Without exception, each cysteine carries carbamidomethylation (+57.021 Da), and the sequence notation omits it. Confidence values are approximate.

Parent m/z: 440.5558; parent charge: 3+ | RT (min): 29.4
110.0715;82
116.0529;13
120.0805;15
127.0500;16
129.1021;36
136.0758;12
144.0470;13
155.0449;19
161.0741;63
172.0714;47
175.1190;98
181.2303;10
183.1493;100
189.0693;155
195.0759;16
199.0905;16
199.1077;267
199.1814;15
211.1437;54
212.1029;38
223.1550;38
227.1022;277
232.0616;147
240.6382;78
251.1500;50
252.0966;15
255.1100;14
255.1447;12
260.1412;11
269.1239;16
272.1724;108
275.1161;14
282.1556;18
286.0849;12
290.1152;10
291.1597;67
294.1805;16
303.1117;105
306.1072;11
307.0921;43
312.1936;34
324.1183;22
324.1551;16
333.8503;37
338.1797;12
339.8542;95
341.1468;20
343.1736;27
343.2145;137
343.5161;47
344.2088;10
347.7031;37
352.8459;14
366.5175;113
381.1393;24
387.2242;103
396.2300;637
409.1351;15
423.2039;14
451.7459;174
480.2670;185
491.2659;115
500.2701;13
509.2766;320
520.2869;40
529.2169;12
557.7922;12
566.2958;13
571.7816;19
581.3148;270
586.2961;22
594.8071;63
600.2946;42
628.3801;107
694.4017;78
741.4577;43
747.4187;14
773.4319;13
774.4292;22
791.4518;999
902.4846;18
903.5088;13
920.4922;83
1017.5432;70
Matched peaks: 110.0715 [immonium H], 161.0741 [a2+], 172.0714 [int. GN], 175.1190 [y1+], 183.1493 [int. PL-CO], 189.0693 [b2+], 199.1077 [int. PE-CO], 211.1437 [int. PL], 212.1029 [int. NP], 227.1022 [int. PE], 240.6382 [y4++], 255.1447 [y2-NH3+], 269.1239 [int. GNP], 272.1724 [y2+], 275.1161 [a3+], 282.1556 [y5-H2O++], 286.0849 [b3-NH3+], 291.1597 [y5++], 294.1805 [int. PLT-H2O], 303.1117 [b3+], 312.1936 [int. PLT], 324.1551 [int. PEP], 339.8542 [y9+++], 341.1468 [int. NPE], 347.7031 [y6++], 387.2242 [y7-H2O++], 396.2300 [y7++], 451.7459 [y8-H2O++], 480.2670 [y4+], 500.2701 [y9-H2O++], 509.2766 [y9++], 520.2869 [int. PLTHA], 557.7922 [y10-NH3++], 566.2958 [y10++], 581.3148 [y5+], 586.2961 [y11-NH3++], 594.8071 [y11++], 694.4017 [y6+], 773.4319 [y7-H2O+], 774.4292 [y7-NH3+], 791.4518 [y7+], 902.4846 [y8-H2O+], 920.4922 [y8+], 1017.5432 [y9+]
Interpretation: MGNPEPLTHAPR
Conf.: 0.99
Elemental formula: C56H90N18O17S; Monoisotopic mass: 1318.6452 Da; Bonds covered: 10 of 11; From protein: Zinc finger protein-like 1 (ZFPL1, O95159); Organism: Homo sapiens; Precursor neutral mass: 1318.646 Da; Order not shown by the fragments: H9-A10

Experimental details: This sample is of Homo sapiens origin. Fragmentation method: HCD.